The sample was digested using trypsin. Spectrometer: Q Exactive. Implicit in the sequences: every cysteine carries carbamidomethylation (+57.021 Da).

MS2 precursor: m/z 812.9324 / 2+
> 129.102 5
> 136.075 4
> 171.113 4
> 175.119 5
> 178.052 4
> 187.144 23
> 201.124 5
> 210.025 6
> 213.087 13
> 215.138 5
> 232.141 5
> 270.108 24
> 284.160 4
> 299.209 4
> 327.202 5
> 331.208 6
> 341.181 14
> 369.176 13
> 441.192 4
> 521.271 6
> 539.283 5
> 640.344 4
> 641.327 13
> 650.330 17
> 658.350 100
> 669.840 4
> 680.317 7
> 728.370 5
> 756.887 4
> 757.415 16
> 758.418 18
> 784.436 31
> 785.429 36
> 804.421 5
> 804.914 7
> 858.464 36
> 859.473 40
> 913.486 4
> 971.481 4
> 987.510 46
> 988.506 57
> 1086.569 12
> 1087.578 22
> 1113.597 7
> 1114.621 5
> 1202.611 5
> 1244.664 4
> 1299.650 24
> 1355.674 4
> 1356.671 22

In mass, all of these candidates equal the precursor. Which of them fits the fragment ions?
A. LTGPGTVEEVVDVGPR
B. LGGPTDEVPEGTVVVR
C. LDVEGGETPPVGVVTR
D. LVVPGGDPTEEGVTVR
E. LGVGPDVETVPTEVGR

Select E (LGVGPDVETVPTEVGR).

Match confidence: 99%
Fragment annotation:
171.11  b2
175.12  y1
232.14  y2
270.11  internal-GPD
299.21  a4
327.20  b4
331.21  y3
369.18  internal-VGPD
521.27  b6-H2O
539.28  b6
640.34  y6-H2O
641.33  y6-NH3
658.35  y6
757.42  y7
804.42  parent-NH3^2+
858.46  y8
859.47  y8 M+1
987.51  y9
988.51  y9 M+1
1086.57  y10
1355.67  y13